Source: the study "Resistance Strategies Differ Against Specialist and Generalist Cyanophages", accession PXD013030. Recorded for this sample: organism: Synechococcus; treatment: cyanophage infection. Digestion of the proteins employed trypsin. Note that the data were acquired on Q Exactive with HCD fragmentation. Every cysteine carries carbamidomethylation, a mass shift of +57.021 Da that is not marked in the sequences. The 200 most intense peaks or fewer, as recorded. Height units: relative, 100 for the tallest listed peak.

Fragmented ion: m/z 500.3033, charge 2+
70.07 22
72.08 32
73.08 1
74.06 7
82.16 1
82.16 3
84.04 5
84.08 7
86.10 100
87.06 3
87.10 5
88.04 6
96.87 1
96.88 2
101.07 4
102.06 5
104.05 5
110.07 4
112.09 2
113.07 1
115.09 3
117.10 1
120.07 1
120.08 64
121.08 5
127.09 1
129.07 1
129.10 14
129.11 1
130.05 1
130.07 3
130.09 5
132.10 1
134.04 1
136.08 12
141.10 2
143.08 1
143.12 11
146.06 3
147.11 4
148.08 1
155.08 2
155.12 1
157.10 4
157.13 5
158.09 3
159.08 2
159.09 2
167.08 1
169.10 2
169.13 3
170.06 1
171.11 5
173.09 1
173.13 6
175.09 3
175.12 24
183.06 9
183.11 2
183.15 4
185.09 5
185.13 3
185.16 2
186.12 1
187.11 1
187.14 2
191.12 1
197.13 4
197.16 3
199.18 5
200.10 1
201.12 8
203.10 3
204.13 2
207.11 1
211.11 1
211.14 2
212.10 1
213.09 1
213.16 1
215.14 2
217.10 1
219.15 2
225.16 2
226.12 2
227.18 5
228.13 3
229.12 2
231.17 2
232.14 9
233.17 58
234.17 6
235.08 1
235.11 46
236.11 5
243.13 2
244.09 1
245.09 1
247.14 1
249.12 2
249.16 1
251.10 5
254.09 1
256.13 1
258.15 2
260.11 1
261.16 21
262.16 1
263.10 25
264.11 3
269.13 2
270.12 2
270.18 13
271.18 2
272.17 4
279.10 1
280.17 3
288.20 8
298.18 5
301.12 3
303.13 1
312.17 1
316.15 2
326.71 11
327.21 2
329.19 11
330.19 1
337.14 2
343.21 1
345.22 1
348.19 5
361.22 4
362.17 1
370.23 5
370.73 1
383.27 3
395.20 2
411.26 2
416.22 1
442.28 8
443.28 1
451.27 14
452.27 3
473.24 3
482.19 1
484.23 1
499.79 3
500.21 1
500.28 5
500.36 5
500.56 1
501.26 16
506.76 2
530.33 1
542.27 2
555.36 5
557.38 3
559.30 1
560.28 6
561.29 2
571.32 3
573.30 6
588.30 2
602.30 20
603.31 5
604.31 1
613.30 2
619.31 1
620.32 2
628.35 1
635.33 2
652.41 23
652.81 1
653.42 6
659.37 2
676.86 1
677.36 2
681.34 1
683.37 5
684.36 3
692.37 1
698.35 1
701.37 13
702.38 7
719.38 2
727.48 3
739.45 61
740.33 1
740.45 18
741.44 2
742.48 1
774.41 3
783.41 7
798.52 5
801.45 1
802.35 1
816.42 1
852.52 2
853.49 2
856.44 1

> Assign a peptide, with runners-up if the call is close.
FISPLIGPR
How sure: 0.99
Other contenders: nothing close

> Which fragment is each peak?
| m/z | ion |
|---|---|
| 70.07 | imm. P |
| 86.10 | imm. L/I |
| 87.10 | imm. L/I isotope |
| 112.09 | imm. R-NH3 |
| 120.08 | imm. F |
| 121.08 | imm. F isotope |
| 127.09 | int GP-CO |
| 143.12 | int IG-CO |
| 155.08 | int GP |
| 157.10 | int SP-CO |
| 158.09 | y1-NH3 |
| 167.08 | int SP-H2O |
| 171.11 | int IG |
| 173.13 | int IS-CO |
| 175.12 | y1 |
| 183.11 | int IS-H2O |
| 183.15 | int PL-CO |
| 185.09 | int SP |
| 199.18 | int LI-CO |
| 201.12 | int IS |
| 211.14 | int PL |
| 227.18 | int LI |
| 233.17 | a2 |
| 234.17 | a2 isotope |
| 261.16 | b2 |
| 262.16 | b2 isotope |
| 272.17 | y2 |
| 280.17 | int ISP-H2O |
| 298.18 | int ISP |
| 312.17 | y3-NH3 |
| 326.71 | y6++ |
| 327.21 | y6++ isotope |
| 329.19 | y3 |
| 348.19 | b3 |
| 361.22 | y7-H2O++ |
| 370.23 | y7++ |
| 370.73 | y7++ isotope |
| 411.26 | int ISPL |
| 442.28 | y4 |
| 443.28 | y4 isotope |
| 555.36 | y5 |
| 652.41 | y6 |
| 653.42 | y6 isotope |
| 739.45 | y7 |
| 740.45 | y7 isotope |

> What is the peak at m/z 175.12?
For m/z 175.12, the assignment is y1: the last residue (R), charge 1+.

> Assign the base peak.
The peak at m/z 86.10 comes from imm. L/I, that is, the immonium ion of leucine or isoleucine.